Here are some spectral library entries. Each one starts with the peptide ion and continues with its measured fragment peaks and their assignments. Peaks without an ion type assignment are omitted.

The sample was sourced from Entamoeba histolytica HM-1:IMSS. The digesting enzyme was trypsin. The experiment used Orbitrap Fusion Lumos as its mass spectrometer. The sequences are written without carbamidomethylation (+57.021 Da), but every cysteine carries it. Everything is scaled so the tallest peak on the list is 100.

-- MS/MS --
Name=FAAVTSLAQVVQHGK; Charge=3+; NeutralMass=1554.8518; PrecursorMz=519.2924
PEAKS
171.113;22 "AV internal"
173.128;18 "VT-CO internal"
191.118;100 "a2"
201.123;30 "VT internal"
204.134;18 "y2"
219.113;76 "b2"
272.161;12 "AVT internal"
290.150;27 "b3"
341.194;42 "y3"
469.253;17 "y4"
533.805;14 "y10++"
568.320;37 "y5"
584.329;21 "y11++"
667.389;33 "y6"
778.422;23 "y7-NH3"
795.445;27 "y7"
866.484;66 "y8"
979.567;20 "y9"
1066.599;23 "y10"
1167.645;24 "y11"
Confidence in the match: near certain, 99%

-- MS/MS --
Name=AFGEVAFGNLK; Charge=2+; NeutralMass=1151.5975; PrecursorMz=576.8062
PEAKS
120.081;100 "Imm-F"
129.102;20 "y1-H2O"
130.086;8 "y1-NH3"
147.113;15 "y1"
187.071;10 "GE internal"
191.118;80 "a2"
201.123;10 "EV-CO internal"
205.097;7 "FG internal"
219.113;31 "b2"
229.118;4 "EV internal"
260.197;6 "y2"
276.134;15 "b3"
286.140;11 "GEV internal"
319.140;5 "FGN internal"
334.140;8 "FGE internal"
357.176;6 "GEVA internal"
374.239;5 "y3"
377.182;5 "a4"
390.177;5 "AFGN internal"
405.178;6 "b4"
431.262;16 "y4"
649.367;38 "y6"
748.435;27 "y7"
877.478;8 "y8"
934.498;54 "y9"
Confidence in the match: near certain, 99%

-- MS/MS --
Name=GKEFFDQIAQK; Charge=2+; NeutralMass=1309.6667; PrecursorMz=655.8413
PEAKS
147.113;42 "y1"
169.097;19 "b2-NH3"
186.124;100 "b2"
200.103;11 "AQ internal"
242.150;9 "QI internal"
244.093;11 "DQ internal"
257.161;17 "y2-H2O"
258.145;28 "y2-NH3"
275.171;20 "y2"
297.156;33 "b3-H2O"
315.166;42 "b3"
346.208;46 "y3"
391.161;15 "FDQ internal"
459.293;18 "y4"
462.235;13 "b4"
538.229;11 "FFDQ internal"
570.326;9 "y5-NH3"
587.352;20 "y5"
702.378;32 "y6"
849.446;57 "y7"
852.389;13 "b7"
965.475;10 "b8"
996.514;62 "y8"
1036.512;10 "b9"
1107.547;12 "y9-H2O"
1125.557;59 "y9"
Confidence in the match: near certain, 99%

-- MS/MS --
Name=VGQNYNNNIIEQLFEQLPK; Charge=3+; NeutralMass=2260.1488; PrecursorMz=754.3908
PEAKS
215.139;11 "IE-CO internal"
226.155;15 "y2-H2O"
240.098;29 "EQ-H2O internal"
243.134;20 "IE internal"
244.166;100 "y2"
258.109;27 "EQ internal"
261.160;9 "LF internal"
277.119;19 "FE internal"
353.181;15 "IEQ-H2O internal"
357.250;19 "y3"
371.193;28 "IEQ internal"
399.197;13 "b4"
405.177;34 "FEQ internal"
485.310;15 "y4"
518.261;22 "EQLF internal"
562.262;14 "b5"
614.354;22 "y5"
761.419;68 "y6"
773.321;11 "b7-NH3"
790.348;9 "b7"
874.501;38 "y7"
887.363;47 "b8-NH3"
904.391;52 "b8"
985.531;12 "y8-NH3"
1000.446;32 "b9-NH3"
1002.562;25 "y8"
1017.472;45 "b9"
1131.604;44 "y9"
1244.694;27 "y10"
Confidence in the match: near certain, 99%

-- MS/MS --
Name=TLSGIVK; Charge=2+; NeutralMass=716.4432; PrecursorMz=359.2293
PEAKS
84.081;6 "Imm-K-NH3"
86.096;31 "Imm-L/I"
129.102;12 "y1-H2O"
130.086;6 "y1-NH3"
147.113;19 "y1"
173.128;3 "LS-CO internal"
185.165;3 "IV-CO internal"
187.144;100 "a2"
201.124;3 "LS internal"
213.160;2 "IV internal"
215.139;10 "b2"
228.171;3 "y2-H2O"
246.181;19 "y2"
258.145;24 "LSG internal"
357.213;3 "SGIV internal"
416.286;5 "y4"
503.319;53 "y5"
616.401;8 "y6"
Confidence in the match: near certain, 99%